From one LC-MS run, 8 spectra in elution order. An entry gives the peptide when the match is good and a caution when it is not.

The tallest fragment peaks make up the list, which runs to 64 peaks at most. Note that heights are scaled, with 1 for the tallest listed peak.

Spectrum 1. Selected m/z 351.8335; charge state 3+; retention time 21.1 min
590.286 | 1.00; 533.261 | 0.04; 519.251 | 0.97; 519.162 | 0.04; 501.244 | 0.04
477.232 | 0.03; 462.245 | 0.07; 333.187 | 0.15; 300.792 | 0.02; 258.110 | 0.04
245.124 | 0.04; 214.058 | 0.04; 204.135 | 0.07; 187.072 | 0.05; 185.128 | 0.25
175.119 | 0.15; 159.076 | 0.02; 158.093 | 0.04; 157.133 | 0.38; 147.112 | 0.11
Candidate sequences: unidentified
Observed mass: 1052.479 Da

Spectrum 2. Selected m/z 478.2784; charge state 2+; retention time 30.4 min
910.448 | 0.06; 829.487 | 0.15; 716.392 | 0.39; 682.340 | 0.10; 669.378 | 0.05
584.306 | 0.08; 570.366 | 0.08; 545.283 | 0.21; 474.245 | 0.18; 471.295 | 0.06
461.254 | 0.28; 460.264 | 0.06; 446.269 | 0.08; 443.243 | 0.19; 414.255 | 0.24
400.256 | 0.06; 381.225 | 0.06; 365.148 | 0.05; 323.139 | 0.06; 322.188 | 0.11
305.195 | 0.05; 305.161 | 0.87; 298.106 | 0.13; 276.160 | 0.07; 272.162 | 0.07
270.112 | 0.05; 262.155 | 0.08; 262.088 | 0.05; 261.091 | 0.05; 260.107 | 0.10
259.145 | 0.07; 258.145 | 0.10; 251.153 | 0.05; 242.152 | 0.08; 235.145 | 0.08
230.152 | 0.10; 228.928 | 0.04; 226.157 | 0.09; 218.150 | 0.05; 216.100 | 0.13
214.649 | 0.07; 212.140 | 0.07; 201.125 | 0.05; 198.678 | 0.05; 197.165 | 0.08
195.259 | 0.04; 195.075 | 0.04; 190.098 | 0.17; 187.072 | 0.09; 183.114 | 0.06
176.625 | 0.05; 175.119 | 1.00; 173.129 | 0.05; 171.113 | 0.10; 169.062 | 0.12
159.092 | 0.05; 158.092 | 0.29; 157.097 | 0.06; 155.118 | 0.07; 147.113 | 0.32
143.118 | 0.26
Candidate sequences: no reliable match
Observed mass: 954.542 Da

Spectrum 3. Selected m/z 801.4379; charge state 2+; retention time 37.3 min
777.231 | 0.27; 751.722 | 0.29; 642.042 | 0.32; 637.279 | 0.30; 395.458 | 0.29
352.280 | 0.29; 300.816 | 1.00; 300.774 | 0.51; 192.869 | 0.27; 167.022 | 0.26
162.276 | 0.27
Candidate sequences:
1. GQYC[Carbamidomethyl]KLHILQVSR: 30%
Observed mass: 1600.861 Da
Annotation:
637.279 → b5

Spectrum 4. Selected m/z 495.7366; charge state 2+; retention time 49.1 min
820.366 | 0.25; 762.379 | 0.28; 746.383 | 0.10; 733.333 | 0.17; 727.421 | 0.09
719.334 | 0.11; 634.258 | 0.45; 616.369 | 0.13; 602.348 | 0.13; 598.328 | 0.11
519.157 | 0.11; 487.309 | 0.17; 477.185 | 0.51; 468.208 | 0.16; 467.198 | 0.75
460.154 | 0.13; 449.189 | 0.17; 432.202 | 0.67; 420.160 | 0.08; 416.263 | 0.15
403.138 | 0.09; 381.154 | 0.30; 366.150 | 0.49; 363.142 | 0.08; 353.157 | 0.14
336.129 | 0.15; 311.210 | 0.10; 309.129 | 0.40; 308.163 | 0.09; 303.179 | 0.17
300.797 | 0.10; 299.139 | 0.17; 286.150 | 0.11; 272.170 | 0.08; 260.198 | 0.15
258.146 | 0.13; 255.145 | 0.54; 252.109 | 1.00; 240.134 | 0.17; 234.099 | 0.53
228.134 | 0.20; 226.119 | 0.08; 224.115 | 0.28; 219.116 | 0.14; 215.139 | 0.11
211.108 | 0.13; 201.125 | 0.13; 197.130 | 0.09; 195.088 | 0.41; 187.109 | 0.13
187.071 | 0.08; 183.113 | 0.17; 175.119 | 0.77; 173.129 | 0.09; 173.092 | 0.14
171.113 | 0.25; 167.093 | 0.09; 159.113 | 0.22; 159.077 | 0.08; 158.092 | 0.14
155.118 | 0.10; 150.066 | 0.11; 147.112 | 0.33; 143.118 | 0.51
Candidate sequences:
1. GLSVSDPC[Carbamidomethyl]R: 75%
Observed mass: 989.459 Da
Annotation:
175.119 → y1 +R
432.202 → y3 +PC[Carbamidomethyl]
634.258 → y5 +SD
733.333 → y6 +V
820.366 → y7 +S
171.113 → b2 +GL
258.146 → b3 +S
158.092 → y1-NH3
240.134 → b3-H2O
143.118 → a2
460.154 → internal-SDPC[Carbamidomethyl]

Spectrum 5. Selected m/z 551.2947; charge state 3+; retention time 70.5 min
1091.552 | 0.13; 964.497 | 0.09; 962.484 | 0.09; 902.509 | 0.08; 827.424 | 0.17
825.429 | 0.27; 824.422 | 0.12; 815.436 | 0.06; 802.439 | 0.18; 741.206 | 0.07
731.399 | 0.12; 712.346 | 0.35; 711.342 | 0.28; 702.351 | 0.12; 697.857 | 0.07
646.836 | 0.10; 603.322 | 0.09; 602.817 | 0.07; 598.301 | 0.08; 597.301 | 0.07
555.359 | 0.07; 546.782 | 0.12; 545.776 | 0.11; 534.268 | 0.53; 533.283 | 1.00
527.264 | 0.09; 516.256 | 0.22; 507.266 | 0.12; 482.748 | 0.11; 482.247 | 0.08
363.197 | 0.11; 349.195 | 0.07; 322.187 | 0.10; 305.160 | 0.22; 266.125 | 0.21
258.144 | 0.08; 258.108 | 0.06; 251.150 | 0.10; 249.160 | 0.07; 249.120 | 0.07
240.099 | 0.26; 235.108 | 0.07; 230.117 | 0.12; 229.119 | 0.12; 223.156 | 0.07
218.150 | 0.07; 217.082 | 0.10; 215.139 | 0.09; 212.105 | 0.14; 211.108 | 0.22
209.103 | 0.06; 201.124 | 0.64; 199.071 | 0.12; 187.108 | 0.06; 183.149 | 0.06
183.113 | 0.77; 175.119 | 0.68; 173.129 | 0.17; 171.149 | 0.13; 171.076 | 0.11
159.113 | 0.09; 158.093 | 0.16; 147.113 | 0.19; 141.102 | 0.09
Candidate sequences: unknown
Observed mass: 1650.862 Da

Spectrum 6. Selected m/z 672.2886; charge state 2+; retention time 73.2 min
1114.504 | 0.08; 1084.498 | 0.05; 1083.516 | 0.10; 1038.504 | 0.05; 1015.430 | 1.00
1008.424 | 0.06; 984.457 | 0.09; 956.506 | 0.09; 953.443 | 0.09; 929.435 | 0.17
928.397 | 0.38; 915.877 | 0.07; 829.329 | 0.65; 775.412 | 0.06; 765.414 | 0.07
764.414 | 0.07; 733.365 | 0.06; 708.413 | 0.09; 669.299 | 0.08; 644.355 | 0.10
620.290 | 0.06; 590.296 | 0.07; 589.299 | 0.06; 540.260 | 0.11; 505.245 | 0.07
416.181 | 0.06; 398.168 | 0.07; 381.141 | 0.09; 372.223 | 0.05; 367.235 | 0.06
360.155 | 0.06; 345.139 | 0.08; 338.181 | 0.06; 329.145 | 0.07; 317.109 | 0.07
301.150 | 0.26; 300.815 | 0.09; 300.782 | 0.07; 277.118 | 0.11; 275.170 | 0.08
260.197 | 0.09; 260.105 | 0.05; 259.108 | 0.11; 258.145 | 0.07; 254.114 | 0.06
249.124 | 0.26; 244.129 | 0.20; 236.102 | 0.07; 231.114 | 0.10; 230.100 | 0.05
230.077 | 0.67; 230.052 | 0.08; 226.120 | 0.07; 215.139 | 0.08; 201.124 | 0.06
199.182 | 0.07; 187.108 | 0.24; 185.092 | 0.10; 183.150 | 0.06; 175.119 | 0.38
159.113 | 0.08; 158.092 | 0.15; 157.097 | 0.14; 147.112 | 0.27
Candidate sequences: none found
Observed mass: 1342.563 Da

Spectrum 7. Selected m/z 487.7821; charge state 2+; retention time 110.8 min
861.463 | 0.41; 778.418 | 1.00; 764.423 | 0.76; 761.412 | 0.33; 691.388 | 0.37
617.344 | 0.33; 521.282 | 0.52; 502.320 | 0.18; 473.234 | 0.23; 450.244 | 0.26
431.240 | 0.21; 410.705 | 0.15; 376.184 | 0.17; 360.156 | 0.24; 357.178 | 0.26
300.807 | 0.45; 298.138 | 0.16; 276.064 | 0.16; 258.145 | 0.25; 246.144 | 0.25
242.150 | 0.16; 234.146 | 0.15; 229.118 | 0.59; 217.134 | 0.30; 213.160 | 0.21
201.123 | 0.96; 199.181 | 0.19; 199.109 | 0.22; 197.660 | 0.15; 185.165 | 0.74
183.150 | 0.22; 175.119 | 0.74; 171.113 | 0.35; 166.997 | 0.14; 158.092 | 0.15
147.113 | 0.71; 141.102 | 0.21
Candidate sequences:
1. IPFDLLEK: 90%
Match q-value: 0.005; Observed mass: 973.550 Da; Stretches of unproven order: L5-E7
Annotation:
147.113 → y1 +K
502.320 → y4 +LLE
617.344 → y5 +D
764.423 → y6 +F
861.463 → y7 +P
431.240 → y7^2+
473.234 → b4
258.145 → y2-H2O
183.150 → a2
376.184 → internal-FDL

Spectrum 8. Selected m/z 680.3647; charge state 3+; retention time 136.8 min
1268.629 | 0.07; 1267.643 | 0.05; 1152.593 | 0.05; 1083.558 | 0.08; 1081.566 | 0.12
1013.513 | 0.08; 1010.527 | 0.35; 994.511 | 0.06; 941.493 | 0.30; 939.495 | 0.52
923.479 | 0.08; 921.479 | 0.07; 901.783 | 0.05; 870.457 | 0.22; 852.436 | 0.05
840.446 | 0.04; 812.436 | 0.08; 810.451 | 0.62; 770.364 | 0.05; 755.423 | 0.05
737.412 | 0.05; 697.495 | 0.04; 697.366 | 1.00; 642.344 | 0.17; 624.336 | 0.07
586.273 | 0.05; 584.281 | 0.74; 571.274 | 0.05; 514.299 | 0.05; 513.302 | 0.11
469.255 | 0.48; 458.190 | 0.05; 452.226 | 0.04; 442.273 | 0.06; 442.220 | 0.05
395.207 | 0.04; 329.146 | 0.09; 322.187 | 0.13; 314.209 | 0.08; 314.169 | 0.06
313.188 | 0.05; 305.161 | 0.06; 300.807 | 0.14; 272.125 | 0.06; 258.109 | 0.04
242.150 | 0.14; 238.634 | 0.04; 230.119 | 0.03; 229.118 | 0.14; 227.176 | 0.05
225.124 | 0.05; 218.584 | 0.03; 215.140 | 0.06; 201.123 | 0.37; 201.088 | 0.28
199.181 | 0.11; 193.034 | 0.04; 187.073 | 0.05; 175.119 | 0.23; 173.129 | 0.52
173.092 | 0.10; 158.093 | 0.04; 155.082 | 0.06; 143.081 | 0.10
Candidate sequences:
1. DAAFKILNPM[Oxidation]TVPRFFR: 50%
Observed mass: 2038.072 Da
Annotation:
175.119 → y1 +R
322.187 → y2 +F
469.255 → y3 +F
187.073 → b2 +DA
258.109 → b3 +A
158.093 → y1-NH3
305.161 → y2-NH3
452.226 → y3-NH3

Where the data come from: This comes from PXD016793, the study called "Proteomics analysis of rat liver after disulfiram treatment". The biological source of the sample is Rattus norvegicus. Experimental condition: strain: Sprague-Dawley; material: liver; treatment: disulfiram; dose: 100 mg/kg body weight; medium: standard diet; time: 12 weeks. Enzymatic digestion was performed using trypsin. Mass spectrometer Q Exactive, fragmentation HCD.